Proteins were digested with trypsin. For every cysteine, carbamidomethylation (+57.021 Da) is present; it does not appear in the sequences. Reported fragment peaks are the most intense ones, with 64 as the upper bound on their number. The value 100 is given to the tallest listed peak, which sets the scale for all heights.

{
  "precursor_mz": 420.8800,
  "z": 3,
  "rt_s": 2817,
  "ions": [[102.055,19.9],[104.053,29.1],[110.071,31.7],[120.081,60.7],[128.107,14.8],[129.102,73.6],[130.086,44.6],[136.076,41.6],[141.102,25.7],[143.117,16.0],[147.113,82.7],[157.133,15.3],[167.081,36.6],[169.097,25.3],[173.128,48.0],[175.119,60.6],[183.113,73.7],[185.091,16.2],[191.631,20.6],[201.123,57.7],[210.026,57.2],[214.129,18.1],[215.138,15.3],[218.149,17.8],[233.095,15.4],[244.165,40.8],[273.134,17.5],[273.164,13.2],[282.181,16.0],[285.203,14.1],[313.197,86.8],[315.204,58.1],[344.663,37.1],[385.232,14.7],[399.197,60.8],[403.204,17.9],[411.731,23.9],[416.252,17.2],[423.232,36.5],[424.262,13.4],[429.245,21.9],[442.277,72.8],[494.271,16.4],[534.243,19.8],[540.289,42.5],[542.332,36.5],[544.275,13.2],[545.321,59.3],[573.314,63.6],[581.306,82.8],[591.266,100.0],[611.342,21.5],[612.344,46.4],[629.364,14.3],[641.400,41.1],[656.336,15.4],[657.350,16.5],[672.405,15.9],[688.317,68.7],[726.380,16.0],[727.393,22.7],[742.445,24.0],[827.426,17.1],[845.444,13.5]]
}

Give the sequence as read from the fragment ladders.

Since the precursor at m/z 420.8800 has charge 3+, its neutral mass is 1259.618 Da.

From the C-terminus, the y series, with water plus one proton (19.018) as its origin:
y1 175.119: +156.101 = R
y3 403.204: +228.085 = possibly M + P, or N + N
y4 534.243: +131.039 = M
y5 591.266: +57.023 = G
y6 688.317: +97.051 = P
Between the last y ion and the whole peptide (MH+): 572.31 = unidentified residues

b ions in order from the N-terminus, measured from a proton (1.007):
b2 214.129: +213.122 = possibly G + R, or N + V
b3 313.197: +99.068 = V
b5 573.314: +260.117 = possibly L/I + M(+15.99), or P + Y
b7 727.393: +154.079 = possibly G + P

These singly charged ions give only part of the sequence: [gap 213.122]V[gap 260.117]PGM[gap 228.085]R.

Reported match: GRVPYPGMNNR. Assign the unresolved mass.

- GR: calculated 213.123, observed 213.122
- PY: calculated 260.116, observed 260.117
- NN: calculated 228.086, observed 228.085
Total: 1259.619 Da calculated, 1259.618 Da from the precursor.

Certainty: almost certain
Explained peaks: 104.053 Imm-M, 136.076 Imm-Y, 175.119 y1, 214.129 b2, 285.203 a3, 313.197 b3, 344.663 y6^2, 403.204 y3, 534.243 y4, 545.321 a5, 573.314 b5, 591.266 y5, 688.317 y6, 727.393 b7